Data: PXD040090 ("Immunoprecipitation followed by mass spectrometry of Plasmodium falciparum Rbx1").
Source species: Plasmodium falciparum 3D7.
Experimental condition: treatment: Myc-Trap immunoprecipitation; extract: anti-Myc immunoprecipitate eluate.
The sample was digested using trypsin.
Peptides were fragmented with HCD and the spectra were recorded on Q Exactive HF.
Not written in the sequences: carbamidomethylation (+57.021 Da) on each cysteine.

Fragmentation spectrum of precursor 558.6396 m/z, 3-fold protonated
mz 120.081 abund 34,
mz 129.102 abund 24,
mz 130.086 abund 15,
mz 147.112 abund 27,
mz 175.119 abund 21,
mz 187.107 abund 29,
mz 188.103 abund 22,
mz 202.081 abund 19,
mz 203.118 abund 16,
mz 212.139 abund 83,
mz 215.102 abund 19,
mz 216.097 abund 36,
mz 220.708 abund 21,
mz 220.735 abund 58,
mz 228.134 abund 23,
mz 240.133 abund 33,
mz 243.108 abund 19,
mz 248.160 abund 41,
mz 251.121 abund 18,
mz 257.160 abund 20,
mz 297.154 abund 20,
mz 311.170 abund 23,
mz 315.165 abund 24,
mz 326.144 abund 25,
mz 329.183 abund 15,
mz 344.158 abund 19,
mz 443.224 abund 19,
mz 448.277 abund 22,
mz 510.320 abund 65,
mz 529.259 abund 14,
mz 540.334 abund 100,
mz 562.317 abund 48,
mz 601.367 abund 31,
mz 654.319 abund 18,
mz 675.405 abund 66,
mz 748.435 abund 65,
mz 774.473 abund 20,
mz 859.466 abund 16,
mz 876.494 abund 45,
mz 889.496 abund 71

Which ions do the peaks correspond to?
y1+ +K = 147.112, y2+ +T = 248.160, y4+ +SI = 448.277, y5+ +N = 562.317, y6+ +L = 675.405, y7+ +V = 774.473, y8+ +D = 889.496, b2+ +NT = 216.097, b3+ +I = 329.183, b4+ +N = 443.224, y1-H2O+ = 129.102, y1-NH3+ = 130.086, b3-H2O+ = 311.170, b6-H2O+ = 654.319, a2+ = 188.103, int LNS-H2O = 297.154, int LNS = 315.165, int NQT-H2O = 326.144, int NQT = 344.158

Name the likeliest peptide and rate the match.
NTINQTIDVLNSITK
Posterior probability: 0.99

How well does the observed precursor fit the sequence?
Theoretical m/z 558.6405; mass error -1.5 ppm.

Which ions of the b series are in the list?
b2, b3 and b4.

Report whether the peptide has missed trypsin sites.
It has none.